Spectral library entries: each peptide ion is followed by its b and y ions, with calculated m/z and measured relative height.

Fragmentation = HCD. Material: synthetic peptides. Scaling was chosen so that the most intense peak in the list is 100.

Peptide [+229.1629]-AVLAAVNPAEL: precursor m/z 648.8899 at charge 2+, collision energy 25
> 261.145:6 (y2+)
> 332.182:1 (y3+)
> 400.276:2 (b2+)
> 429.234:45 (y4+)
> 513.360:3 (b3+)
> 543.277:7 (y5+)
> 584.397:8 (b4+)
> 655.434:24 (b5+)
> 754.502:40 (b6+)
> 868.545:100 (b7+)
> 1036.635:7 (b9+)

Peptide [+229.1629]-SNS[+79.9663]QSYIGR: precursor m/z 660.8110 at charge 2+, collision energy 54
> 175.119:100 (y1+)
> 232.140:40 (y2+)
> 317.202:51 (b1+)
> 345.224:19 (y3+)
> 431.245:45 (b2+)
> 508.288:11 (y4+)
> 595.320:11 (y5+)
> 723.378:3 (y6+)

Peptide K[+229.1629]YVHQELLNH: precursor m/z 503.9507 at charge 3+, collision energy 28
> 156.077:100 (y1+)
> 270.120:13 (y2+)
> 379.232:29 (b4++)
> 383.204:5 (y3+)
> 443.261:25 (b5++)
> 445.728:28 (y7++)
> 495.262:8 (y8++)
> 496.288:14 (y4+)
> 507.782:34 (b6++)
> 521.328:22 (b2+)
> 564.324:37 (b7++)
> 620.397:44 (b3+)
> 620.866:26 (b8++)
> 625.330:10 (y5+)
> 677.888:34 (b9++)
> 753.389:13 (y6+)
> 757.456:8 (b4+)
> 890.448:6 (y7+)

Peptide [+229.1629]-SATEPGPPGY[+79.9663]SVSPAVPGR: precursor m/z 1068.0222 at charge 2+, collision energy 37
> 175.119:14 (y1+)
> 232.140:2 (y2+)
> 317.202:24 (b1+)
> 329.193:94 (y3+)
> 388.239:31 (b2+)
> 428.262:15 (y4+)
> 489.287:41 (b3+)
> 499.299:3 (y5+)
> 596.352:37 (y6+)
> 618.330:100 (b4+)
> 682.324:14 (y13++)
> 683.383:17 (y7+)
> 715.382:7 (b5+)
> 759.361:4 (y15++)
> 772.404:26 (b6+)
> 782.452:4 (y8+)
> 869.457:10 (b7+)
> 1023.531:2 (b9+)
> 1112.514:2 (y10+)
> 1169.535:5 (y11+)
> 1266.588:11 (y12+)
> 1363.641:12 (y13+)
> 1420.662:10 (y14+)
> 1452.661:2 (b12+)
> 1517.715:36 (y15+)
> 1539.693:1 (b13+)
> 1707.783:2 (b15+)
> 1747.805:2 (y17+)
> 1806.851:3 (b16+)

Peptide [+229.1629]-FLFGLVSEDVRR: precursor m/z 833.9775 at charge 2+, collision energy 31
> 175.119:100 (y1+)
> 331.220:2 (y2+)
> 377.239:20 (b1+)
> 430.288:43 (y3+)
> 490.323:19 (b2+)
> 545.315:17 (y4+)
> 637.391:15 (b3+)
> 645.862:5 (y11++)
> 694.413:7 (b4+)
> 746.922:32 (b11++)
> 761.390:4 (y6+)
> 807.497:16 (b5+)
> 860.458:5 (y7+)
> 906.565:15 (b6+)
> 993.597:4 (b7+)
> 1030.564:9 (y9+)
> 1122.640:13 (b8+)
> 1177.632:11 (y10+)
> 1237.667:54 (b9+)
> 1290.716:7 (y11+)
> 1336.735:4 (b10+)
> 1492.836:51 (b11+)

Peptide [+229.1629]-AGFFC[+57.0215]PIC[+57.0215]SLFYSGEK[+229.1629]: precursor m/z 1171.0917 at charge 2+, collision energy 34
> 301.207:27 (b1+)
> 358.229:19 (b2+)
> 376.276:51 (y1+)
> 505.297:54 (b3+)
> 562.340:38 (y3+)
> 649.372:46 (y4+)
> 652.366:50 (b4+)
> 765.397:3 (y11++)
> 812.396:100 (b5+)
> 845.413:4 (y12++)
> 909.449:4 (b6+)
> 959.504:36 (y6+)
> 1022.533:25 (b7+)
> 1072.588:16 (y7+)
> 1159.620:20 (y8+)
> 1182.564:12 (b8+)
> 1269.596:13 (b9+)
> 1319.650:27 (y9+)
> 1382.680:12 (b10+)
> 1432.734:5 (y10+)
> 1529.787:58 (y11+)
> 1689.818:11 (y12+)
> 1692.812:4 (b12+)
> 1836.886:5 (y13+)

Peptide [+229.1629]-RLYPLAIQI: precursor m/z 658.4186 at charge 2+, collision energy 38
> 132.102:12 (y1+)
> 260.160:14 (y2+)
> 373.245:2 (y3+)
> 380.239:14 (b4++)
> 386.271:7 (b1+)
> 436.781:42 (b5++)
> 472.300:100 (b6++)
> 499.355:3 (b2+)
> 528.842:29 (b7++)
> 592.871:25 (b8++)
> 654.419:1 (y6+)
> 662.419:7 (b3+)
> 759.471:1 (b4+)
> 872.556:9 (b5+)
> 943.593:37 (b6+)
> 1056.677:11 (b7+)
> 1184.735:1 (b8+)

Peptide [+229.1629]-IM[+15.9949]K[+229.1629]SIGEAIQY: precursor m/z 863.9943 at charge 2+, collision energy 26
> 182.081:1 (y1+)
> 310.140:10 (y2+)
> 343.254:5 (b1+)
> 423.224:2 (y3+)
> 490.290:1 (b2+)
> 524.335:6 (b5++)
> 552.846:2 (b6++)
> 617.367:24 (b7++)
> 652.886:49 (b8++)
> 709.428:81 (b9++)
> 773.457:100 (b10++)
> 847.548:2 (b3+)
> 934.580:2 (b4+)
> 1047.664:4 (b5+)
> 1104.685:1 (b6+)
> 1233.728:4 (b7+)
> 1237.699:2 (y9+)
> 1304.765:7 (b8+)
> 1384.734:4 (y10+)
> 1417.849:12 (b9+)

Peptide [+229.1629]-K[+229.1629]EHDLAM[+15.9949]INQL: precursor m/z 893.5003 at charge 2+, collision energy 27
> 260.160:4 (y2+)
> 374.203:9 (y3+)
> 487.287:4 (y4+)
> 541.324:8 (b5++)
> 576.843:19 (b6++)
> 587.428:6 (b1+)
> 634.323:5 (y5+)
> 650.360:54 (b7++)
> 705.360:3 (y6+)
> 706.902:57 (b8++)
> 716.471:9 (b2+)
> 763.924:58 (b9++)
> 818.444:7 (y7+)
> 827.953:100 (b10++)
> 968.557:21 (b4+)
> 1070.530:3 (y9+)
> 1081.641:10 (b5+)
> 1152.678:10 (b6+)
> 1199.573:2 (y10+)
> 1299.713:6 (b7+)
> 1412.797:6 (b8+)
> 1526.840:2 (b9+)

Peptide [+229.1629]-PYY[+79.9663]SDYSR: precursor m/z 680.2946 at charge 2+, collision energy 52
> 175.119:100 (y1+)
> 262.151:25 (y2+)
> 327.223:3 (b1+)
> 425.214:56 (y3+)
> 490.286:45 (b2+)
> 540.241:3 (y4+)
> 627.273:5 (y5+)
> 733.316:8 (b3+)
> 820.348:2 (b4+)
> 935.375:7 (b5+)

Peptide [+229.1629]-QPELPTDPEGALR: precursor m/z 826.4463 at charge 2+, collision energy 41
> 175.119:21 (y1+)
> 288.203:2 (y2+)
> 358.229:42 (b1+)
> 416.262:23 (y4+)
> 455.282:2 (b2+)
> 545.304:1 (y5+)
> 584.324:20 (b3+)
> 642.357:100 (y6+)
> 697.408:9 (b4+)
> 955.484:4 (y9+)
> 1010.536:4 (b7+)
> 1068.568:2 (y10+)
> 1294.664:3 (y12+)

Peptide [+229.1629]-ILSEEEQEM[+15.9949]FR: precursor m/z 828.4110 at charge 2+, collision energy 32
> 175.119:32 (y1+)
> 322.187:16 (y2+)
> 343.254:100 (b1+)
> 456.338:51 (b2+)
> 469.223:9 (y3+)
> 543.370:22 (b3+)
> 598.265:1 (y4+)
> 672.413:34 (b4+)
> 726.324:8 (y5+)
> 801.456:43 (b5+)
> 855.367:6 (y6+)
> 930.498:45 (b6+)
> 984.409:6 (y7+)
> 1058.557:29 (b7+)
> 1113.452:4 (y8+)
> 1187.599:36 (b8+)
> 1200.484:12 (y9+)
> 1313.568:19 (y10+)
> 1334.635:3 (b9+)
> 1481.703:3 (b10+)